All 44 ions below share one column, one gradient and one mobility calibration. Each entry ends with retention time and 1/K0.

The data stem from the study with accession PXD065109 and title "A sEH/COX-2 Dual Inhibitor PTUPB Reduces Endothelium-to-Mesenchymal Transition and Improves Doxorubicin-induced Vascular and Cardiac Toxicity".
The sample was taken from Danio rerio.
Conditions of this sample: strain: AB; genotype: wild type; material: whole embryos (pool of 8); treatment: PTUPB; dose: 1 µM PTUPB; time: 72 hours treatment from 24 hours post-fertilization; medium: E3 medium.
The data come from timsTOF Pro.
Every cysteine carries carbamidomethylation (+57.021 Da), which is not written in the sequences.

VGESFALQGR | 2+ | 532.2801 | 30.4 min | 0.828
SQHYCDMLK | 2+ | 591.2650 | 25.6 min | 0.884
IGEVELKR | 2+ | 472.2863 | 24.7 min | 0.807
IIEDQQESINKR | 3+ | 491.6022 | 22.1 min | 0.767
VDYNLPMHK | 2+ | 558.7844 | 29.4 min | 0.844
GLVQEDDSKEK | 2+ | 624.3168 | 19.1 min | 0.914
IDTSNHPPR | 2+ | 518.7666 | 17.7 min | 0.804
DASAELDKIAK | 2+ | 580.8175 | 29.7 min | 0.887
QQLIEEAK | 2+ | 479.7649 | 24.2 min | 0.817
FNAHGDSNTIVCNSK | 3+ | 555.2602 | 23.5 min | 0.757
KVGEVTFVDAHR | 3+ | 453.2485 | 27.4 min | 0.749
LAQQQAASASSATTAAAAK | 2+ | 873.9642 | 23.1 min | 1.083
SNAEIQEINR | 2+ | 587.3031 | 24.6 min | 0.849
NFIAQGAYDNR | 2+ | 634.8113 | 29.7 min | 0.904
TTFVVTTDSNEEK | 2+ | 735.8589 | 29.4 min | 0.943
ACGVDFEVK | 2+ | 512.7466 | 31.7 min | 0.821
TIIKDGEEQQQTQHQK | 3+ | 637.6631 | 19.3 min | 0.855
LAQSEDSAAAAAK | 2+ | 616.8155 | 19.8 min | 0.886
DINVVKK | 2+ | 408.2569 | 20.9 min | 0.733
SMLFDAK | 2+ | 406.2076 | 32.7 min | 0.740
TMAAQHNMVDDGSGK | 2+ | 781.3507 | 21.3 min | 1.014
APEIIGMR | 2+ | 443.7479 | 33.0 min | 0.774
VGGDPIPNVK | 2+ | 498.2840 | 29.8 min | 0.766
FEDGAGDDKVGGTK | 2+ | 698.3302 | 20.6 min | 0.926
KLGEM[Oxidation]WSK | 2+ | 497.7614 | 62.9 min | 0.808
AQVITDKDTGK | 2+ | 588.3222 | 18.6 min | 0.870
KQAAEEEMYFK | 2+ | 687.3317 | 28.1 min | 0.945
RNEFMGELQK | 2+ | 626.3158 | 29.1 min | 0.899
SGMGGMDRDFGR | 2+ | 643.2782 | 27.3 min | 0.904
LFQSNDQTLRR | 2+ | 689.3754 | 25.7 min | 0.968
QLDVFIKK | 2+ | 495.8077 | 32.3 min | 0.822
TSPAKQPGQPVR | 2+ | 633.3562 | 18.4 min | 0.877
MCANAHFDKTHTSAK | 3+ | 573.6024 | 19.4 min | 0.831
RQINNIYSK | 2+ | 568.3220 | 21.8 min | 0.873
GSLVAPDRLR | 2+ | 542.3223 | 28.3 min | 0.875
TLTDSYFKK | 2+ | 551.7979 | 28.2 min | 0.873
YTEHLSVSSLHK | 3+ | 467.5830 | 27.0 min | 0.763
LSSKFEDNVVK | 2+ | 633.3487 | 27.4 min | 0.938
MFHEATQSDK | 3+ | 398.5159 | 19.3 min | 0.680
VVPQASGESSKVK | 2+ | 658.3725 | 19.6 min | 0.969
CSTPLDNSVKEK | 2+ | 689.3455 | 22.5 min | 0.964
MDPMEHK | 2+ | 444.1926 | 18.8 min | 0.742
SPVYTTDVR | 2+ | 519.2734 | 25.0 min | 0.860
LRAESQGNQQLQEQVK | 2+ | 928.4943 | 23.4 min | 1.071